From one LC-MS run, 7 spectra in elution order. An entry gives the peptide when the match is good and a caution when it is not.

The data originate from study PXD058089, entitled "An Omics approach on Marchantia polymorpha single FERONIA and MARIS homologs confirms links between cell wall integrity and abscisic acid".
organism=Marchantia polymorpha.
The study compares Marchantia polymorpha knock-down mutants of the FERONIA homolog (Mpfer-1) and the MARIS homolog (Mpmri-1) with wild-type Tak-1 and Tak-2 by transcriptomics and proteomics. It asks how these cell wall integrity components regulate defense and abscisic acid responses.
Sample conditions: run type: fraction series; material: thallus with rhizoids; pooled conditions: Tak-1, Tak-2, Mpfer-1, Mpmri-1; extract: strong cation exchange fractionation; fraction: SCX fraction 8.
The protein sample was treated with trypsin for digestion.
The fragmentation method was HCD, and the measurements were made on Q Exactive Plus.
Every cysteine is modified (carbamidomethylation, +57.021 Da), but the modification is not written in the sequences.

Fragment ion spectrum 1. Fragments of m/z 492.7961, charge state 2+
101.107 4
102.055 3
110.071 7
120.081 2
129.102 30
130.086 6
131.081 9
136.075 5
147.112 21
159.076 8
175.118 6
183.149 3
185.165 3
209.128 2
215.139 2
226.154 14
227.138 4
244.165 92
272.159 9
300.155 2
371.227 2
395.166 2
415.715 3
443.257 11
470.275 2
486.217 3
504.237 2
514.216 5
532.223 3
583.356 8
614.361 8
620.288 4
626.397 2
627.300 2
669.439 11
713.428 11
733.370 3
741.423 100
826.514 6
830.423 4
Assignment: SALVVRDPK, very strong, 99%
Mods: none; Molecular formula: C43H77N13O13; Monoisotopic mass: 983.5764 Da; Order not shown by the fragments: S1-A2, V5-R6
Assignments:
741.423 b7
244.165 y2
129.102 y1-H2O
147.112 y1
226.154 y2-H2O
713.428 y6
131.081 a2
272.159 b3
159.076 b2
614.361 y5
826.514 y7
130.086 y1-NH3
101.107 immonium K
227.138 y2-NH3
371.227 b4
470.275 internal VVRD
626.397 b6

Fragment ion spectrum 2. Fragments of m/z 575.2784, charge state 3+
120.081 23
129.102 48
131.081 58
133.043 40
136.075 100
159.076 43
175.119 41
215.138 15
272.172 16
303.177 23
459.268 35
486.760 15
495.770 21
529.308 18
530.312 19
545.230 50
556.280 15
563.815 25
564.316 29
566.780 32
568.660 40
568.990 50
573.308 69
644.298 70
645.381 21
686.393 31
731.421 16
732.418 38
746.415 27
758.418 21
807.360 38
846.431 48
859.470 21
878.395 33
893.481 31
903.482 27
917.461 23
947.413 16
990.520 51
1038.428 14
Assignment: RSEGDVYACLNGVGAR, very strong, 99%
Mods: only the fixed ones; Molecular formula: C70H114N24O25S; Monoisotopic mass: 1722.8108 Da; Order not shown by the fragments: R1-D5, G12-V13, G14-A15
Assignments:
136.075 immonium Y
644.298 b6
573.308 y6
545.230 b5
846.431 y8
175.119 y1
133.043 immonium C(cam)
807.360 b7
459.268 y5
878.395 b8
686.393 y7
917.461 y9
303.177 y3
556.280 y6-NH3
1038.428 b9

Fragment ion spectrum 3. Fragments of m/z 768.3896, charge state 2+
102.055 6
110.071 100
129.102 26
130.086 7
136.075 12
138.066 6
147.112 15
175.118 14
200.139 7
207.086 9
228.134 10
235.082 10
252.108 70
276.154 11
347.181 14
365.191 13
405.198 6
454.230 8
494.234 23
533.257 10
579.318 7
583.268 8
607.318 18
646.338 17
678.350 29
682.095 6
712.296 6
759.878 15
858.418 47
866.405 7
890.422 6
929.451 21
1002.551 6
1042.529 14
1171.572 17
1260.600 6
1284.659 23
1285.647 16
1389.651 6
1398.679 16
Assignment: HNLELAPDLQEEK, very strong, 99%
Mods: none; Molecular formula: C66H106N18O24; Monoisotopic mass: 1534.7627 Da; Order not shown by the fragments: H1-N2, P7-D8
Assignments:
110.071 immonium H
252.108 b2
858.418 y7
678.350 b6
129.102 y1-H2O
1284.659 y11
494.234 b4
929.451 y8
607.318 b5
646.338 y5
1171.572 y10
147.112 y1
759.878 precursor-NH3 2+
347.181 b3-H2O
1042.529 y9
365.191 b3
276.154 y2
228.134 internal NL
533.257 y4
235.082 b2-NH3
454.230 internal PDLQ
583.268 internal PDLQE
130.086 y1-NH3
579.318 a5
200.139 internal NL-CO
102.055 immonium E
405.198 y3
1260.600 b11
890.422 b8
1389.651 b12

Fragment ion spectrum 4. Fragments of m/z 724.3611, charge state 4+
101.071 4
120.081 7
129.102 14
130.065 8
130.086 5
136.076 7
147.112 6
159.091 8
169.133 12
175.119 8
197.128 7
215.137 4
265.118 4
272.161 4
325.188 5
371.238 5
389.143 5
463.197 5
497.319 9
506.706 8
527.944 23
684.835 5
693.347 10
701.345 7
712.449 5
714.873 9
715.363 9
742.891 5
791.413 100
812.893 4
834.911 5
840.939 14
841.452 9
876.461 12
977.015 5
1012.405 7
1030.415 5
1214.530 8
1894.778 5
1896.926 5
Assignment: WSDPGNGTQSLAVPVQDSDVESKPRPK, strong, 90%
Mods: none; Molecular formula: C124H196N36O44; Monoisotopic mass: 2893.4206 Da; Order not shown by the fragments: W1-D3, P4-S10, Q16-E21, S22-K23, P24-P26
Assignments:
791.413 y14 2+
527.944 y14 3+
840.939 y15 2+
129.102 y1-H2O
876.461 y16 2+
169.133 internal VP-CO
693.347 y12 2+
497.319 y4
1214.530 b12
159.091 immonium W
1012.405 b10-H2O
197.128 internal VP
147.112 y1
130.086 y1-NH3
684.835 y12-NH3 2+
1030.415 b10
742.891 y13 2+
325.188 internal PVQ
712.449 y6
389.143 b3
101.071 immonium Q
272.161 internal SLA

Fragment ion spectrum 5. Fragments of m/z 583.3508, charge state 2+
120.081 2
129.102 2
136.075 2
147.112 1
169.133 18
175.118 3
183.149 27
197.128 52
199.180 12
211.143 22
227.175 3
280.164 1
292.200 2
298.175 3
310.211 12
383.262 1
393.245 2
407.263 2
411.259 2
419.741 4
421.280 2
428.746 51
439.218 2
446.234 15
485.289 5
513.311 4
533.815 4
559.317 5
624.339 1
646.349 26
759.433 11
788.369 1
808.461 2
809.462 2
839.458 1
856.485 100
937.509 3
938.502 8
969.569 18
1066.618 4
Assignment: VPLPLSLPSSR, very strong, 99%
Mods: none; Molecular formula: C53H92N14O15; Monoisotopic mass: 1164.6867 Da; Order not shown by the fragments: P8-S10
Assignments:
856.485 y8
197.128 b2
428.746 y8 2+
183.149 internal PL-CO
646.349 y6
211.143 internal PL
169.133 a2
969.569 y9
446.234 y4
310.211 b3
759.433 y7
485.289 y9 2+
559.317 y5
533.815 y10 2+
1066.618 y10
419.741 y8-H2O 2+
298.175 internal PLS
175.118 y1
411.259 internal LPLS
407.263 b4
421.280 internal PLPL
292.200 b3-H2O
839.458 y8-NH3
280.164 y5 2+

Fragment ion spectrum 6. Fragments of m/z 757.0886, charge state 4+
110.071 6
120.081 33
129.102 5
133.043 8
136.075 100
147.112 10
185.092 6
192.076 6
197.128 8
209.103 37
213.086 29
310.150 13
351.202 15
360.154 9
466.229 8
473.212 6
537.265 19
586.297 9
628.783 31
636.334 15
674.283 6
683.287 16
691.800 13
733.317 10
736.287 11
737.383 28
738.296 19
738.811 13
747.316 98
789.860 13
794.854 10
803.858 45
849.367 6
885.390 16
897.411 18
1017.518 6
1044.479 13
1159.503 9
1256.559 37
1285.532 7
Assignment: AHTYLGDPDHEEQIYPDFCTVADGFK, very strong, 99%
Mods: only the fixed ones; Molecular formula: C135H189N33O45S; Monoisotopic mass: 3024.3236 Da; Order not shown by the fragments: A1-H2, G6-E12, G24-F25
Assignments:
136.075 immonium Y
747.316 b13 2+
803.858 b14 2+
209.103 b2
1256.559 y11
120.081 immonium F
628.783 y11 2+
213.086 internal DP
737.383 y7
537.265 y5
897.411 y8
683.287 b12 2+
885.390 b15 2+
351.202 y3
636.334 y6
1044.479 y9
310.150 b3
736.287 internal PDHEEQ
794.854 b14-H2O 2+
147.112 y1
586.297 b5
1159.503 y10
360.154 internal PDF
133.043 immonium C(cam)
466.229 y4
185.092 internal DP-CO
110.071 immonium H
674.283 b12-H2O 2+
473.212 b4
129.102 y1-H2O

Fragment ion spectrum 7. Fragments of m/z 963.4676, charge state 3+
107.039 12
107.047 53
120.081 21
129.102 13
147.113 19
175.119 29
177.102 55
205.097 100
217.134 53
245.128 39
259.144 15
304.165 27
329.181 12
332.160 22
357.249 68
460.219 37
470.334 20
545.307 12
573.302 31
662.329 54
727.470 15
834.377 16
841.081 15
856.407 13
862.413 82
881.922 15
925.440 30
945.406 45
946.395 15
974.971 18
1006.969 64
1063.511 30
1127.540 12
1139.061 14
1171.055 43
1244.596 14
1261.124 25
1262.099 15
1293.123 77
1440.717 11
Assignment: GFVPFSQIYSGMNQEDM(ox)VDKELPLK, moderate, 65% / GFVPFSQIYSGM(ox)NQEDMVDKELPLK, very weak, 35%
These differ only in where the modification sits.
Source protein: S1 motif domain-containing protein (MARPO_0018s0004, A0A2R6XFC3)
Assignments under the best match:
205.097 b2
862.413 y22 3+
1293.123 y22 2+
357.249 y3
1006.969 y17 2+
177.102 a2
217.134 internal PF-CO
1171.055 y20 2+
245.128 internal PF
460.219 internal PFSQ
573.302 internal PFSQI
925.440 y16 2+
1063.511 y18 2+
304.165 b3
1261.124 y22-CH4SO 2+
332.160 internal PFS
120.081 immonium F
470.334 y4
147.113 y1
974.971 y17-CH4SO 2+
727.470 y6
881.922 y15 2+
1244.596 y21 2+
1139.061 y20-CH4SO 2+
129.102 y1-H2O
1127.540 y19 2+
329.181 internal SQI